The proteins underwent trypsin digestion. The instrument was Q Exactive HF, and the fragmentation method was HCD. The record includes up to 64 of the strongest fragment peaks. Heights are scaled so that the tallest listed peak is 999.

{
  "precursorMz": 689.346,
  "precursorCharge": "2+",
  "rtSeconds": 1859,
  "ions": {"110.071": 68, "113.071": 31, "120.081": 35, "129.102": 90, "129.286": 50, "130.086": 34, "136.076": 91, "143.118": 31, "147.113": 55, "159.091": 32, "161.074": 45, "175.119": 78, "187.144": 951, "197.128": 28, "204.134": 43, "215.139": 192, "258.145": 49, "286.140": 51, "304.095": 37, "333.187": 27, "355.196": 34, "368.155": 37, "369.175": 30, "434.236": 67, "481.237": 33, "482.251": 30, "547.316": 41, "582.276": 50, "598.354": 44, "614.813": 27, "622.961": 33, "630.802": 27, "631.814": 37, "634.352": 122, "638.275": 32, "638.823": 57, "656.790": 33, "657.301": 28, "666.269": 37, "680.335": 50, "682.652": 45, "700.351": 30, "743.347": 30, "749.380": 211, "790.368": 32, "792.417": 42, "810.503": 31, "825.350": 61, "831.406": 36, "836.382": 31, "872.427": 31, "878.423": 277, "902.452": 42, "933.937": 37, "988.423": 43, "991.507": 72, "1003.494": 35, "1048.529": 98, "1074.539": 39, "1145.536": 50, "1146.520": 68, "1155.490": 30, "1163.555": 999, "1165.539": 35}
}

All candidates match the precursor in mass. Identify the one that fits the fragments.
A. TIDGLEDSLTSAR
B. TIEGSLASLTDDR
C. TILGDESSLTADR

Chosen: A (TIDGLEDSLTSAR). b and y ions that find a matching peak: 13 for A, 5 for B and 7 for C.

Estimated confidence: firm
What each peak is:
mz,ion
175.119,y(1) +R
333.187,y(3) +SA
434.236,y(4) +T
547.316,y(5) +L
634.352,y(6) +S
749.380,y(7) +D
878.423,y(8) +E
991.507,y(9) +L
1048.529,y(10) +G
1163.555,y(11) +D
582.276,y(11) 2+
638.823,y(12) 2+ +I
215.139,b(2) +TI
1145.536,y(11)-H2O
1146.520,y(11)-NH3
197.128,b(2)-H2O
369.175,b(4)-H2O
187.144,a(2)
680.335,parent-H2O 2+
286.140,int IDG